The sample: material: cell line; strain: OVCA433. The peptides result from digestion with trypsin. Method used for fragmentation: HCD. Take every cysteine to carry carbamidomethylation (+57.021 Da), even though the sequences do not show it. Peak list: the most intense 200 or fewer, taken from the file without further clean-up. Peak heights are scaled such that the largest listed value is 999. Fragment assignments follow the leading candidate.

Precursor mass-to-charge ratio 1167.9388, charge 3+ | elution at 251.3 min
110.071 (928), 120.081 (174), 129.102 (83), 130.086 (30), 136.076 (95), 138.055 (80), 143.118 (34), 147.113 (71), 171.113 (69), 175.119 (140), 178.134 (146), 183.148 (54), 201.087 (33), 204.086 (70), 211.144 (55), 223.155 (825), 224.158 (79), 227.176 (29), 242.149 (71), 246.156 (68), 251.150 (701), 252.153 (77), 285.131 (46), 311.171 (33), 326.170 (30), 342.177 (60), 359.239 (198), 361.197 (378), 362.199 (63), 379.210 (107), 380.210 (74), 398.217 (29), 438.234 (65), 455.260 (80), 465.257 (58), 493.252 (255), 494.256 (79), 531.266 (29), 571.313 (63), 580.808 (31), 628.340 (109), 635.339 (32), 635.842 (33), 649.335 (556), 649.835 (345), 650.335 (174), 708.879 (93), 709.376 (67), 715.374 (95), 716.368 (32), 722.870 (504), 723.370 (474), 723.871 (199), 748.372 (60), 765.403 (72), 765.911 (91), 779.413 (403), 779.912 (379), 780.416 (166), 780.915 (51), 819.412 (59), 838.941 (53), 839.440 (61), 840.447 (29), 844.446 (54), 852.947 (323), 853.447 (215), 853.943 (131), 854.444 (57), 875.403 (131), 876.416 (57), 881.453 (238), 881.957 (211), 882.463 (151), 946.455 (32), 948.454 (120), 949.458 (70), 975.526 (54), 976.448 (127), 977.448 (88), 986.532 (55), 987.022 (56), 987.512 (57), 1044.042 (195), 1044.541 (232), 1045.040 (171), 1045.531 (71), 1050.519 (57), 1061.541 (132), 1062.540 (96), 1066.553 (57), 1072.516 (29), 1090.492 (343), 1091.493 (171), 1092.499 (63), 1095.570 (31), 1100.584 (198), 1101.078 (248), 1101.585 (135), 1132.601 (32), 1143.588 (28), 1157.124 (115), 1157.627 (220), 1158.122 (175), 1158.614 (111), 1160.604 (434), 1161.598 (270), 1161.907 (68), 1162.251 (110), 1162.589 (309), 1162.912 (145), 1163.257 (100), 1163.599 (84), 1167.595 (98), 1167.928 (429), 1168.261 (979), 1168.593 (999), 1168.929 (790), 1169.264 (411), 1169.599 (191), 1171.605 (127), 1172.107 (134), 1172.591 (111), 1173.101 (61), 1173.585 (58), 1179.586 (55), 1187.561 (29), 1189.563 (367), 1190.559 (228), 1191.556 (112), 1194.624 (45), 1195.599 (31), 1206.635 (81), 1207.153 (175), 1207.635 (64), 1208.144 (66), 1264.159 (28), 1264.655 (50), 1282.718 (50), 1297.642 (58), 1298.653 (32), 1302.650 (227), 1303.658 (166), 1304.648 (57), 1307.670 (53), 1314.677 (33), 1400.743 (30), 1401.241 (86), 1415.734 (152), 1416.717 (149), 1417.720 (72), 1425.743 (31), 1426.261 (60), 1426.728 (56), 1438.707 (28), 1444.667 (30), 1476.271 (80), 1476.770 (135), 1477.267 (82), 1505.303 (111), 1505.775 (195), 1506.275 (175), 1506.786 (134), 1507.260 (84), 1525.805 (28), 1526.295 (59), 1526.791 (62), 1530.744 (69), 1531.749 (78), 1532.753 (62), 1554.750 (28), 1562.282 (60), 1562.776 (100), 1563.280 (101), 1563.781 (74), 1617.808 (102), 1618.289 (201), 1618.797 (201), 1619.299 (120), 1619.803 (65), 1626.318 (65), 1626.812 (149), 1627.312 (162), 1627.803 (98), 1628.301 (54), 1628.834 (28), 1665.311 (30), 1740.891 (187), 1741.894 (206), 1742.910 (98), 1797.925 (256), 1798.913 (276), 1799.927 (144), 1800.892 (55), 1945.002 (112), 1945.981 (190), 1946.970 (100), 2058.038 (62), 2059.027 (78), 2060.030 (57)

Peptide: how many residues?
Number of residues: 32.

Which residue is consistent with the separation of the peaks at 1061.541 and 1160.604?
Spacing 99.063 -> valine (V), residue mass 99.068.

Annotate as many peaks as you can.
y1 +R = 175.119, y2 +A = 246.156, y3 +I = 359.239, y5 +PD = 571.313, y6 +G = 628.340, y7 +S = 715.374, y8 +C = 875.403, y9 +T = 976.448, y10 +N = 1090.492, y11 +V = 1189.563, y12 +I = 1302.650, y13 +L = 1415.734, y14 +D = 1530.744, y16 +PL = 1740.891, y17 +G = 1797.925, y18 +F = 1945.002, y19 +L = 2058.038, y21^2+ +HF = 1171.605, y29^2+ = 1562.282, y30^2+ +Q = 1626.318, b2 +HI = 251.150, b3 +Q = 379.210, b4 +N = 493.252, b7 +PSA = 748.372, b8 +A = 819.412, b9 +E = 948.454, b10 +L = 1061.541, b10^2+ = 531.266, b11 +V = 1160.604, b11^2+ = 580.808, b12^2+ +H = 649.335, b13^2+ +F = 722.870, b14^2+ +L = 779.413, b15^2+ +F = 852.947, b16^2+ +G = 881.453, b18^2+ +PL = 986.532, b19^2+ +D = 1044.042, b20^2+ +L = 1100.584, b21^2+ +I = 1157.124, b30^2+ = 1628.834, y15-NH3 = 1626.812, y21-H2O^2+ = 1162.589, y30-NH3^2+ = 1617.808, b3-H2O = 361.197, b11-NH3 = 1143.588, b13-H2O = 1426.728, b15-NH3^2+ = 844.446, b28-H2O^2+ = 1505.775, a2 = 223.155, a4 = 465.257, prec^3+ = 1167.928, int. PL-CO = 183.148, int. AE = 201.087, int. PL = 211.144, int. LI = 227.176, int. IQ = 242.149, int. PLD = 326.170, int. HFL = 398.217, H immonium = 110.071, F immonium = 120.081, a2 isotope = 224.158, b2 isotope = 252.153, b3-H2O isotope = 362.199, b4 isotope = 494.256, b12^2+ isotope = 649.835, b12^2+ 2nd isotope = 650.335, b13^2+ isotope = 723.370, b13^2+ 2nd isotope = 723.871, b14^2+ isotope = 779.912, b14^2+ 2nd isotope = 780.416, b14^2+ 3rd isotope = 780.915, b15^2+ isotope = 853.447, b15^2+ 2nd isotope = 853.943, b15^2+ 3rd isotope = 854.444, b16^2+ isotope = 881.957, b16^2+ 2nd isotope = 882.463, b9 isotope = 949.458, y9 isotope = 977.448, b19^2+ isotope = 1044.541, b19^2+ 2nd isotope = 1045.040, b10 isotope = 1062.540, y10 isotope = 1091.493, y10 2nd isotope = 1092.499, b20^2+ isotope = 1101.078, b20^2+ 2nd isotope = 1101.585, b21^2+ isotope = 1157.627, b21^2+ 2nd isotope = 1158.122, b21^2+ 3rd isotope = 1158.614, b11 isotope = 1161.598, prec^3+ isotope = 1168.261, prec^3+ 2nd isotope = 1168.593, prec^3+ 3rd isotope = 1168.929, y21^2+ isotope = 1172.107, y11 isotope = 1190.559, y11 2nd isotope = 1191.556, y12 isotope = 1303.658, b28-H2O^2+ isotope = 1506.275, b28-H2O^2+ 2nd isotope = 1506.786, y14 isotope = 1531.749, y14 2nd isotope = 1532.753, y29^2+ isotope = 1562.776, y29^2+ 2nd isotope = 1563.280, y29^2+ 3rd isotope = 1563.781, y15-NH3 isotope = 1627.803, y16 isotope = 1741.894, y16 2nd isotope = 1742.910, y17 isotope = 1798.913, y17 2nd isotope = 1799.927, y19 isotope = 2059.027, y19 2nd isotope = 2060.030

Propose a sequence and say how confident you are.
HIQNPSAAELVHFLFGPLDLIVNTCSGPDIAR
Confidence: 0.99

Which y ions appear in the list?
y1, y2, y3, y5, y6, y7, y8, y9, y10, y11, y12, y13, y14, y16, y17, y18, y19, y21, y29 and y30.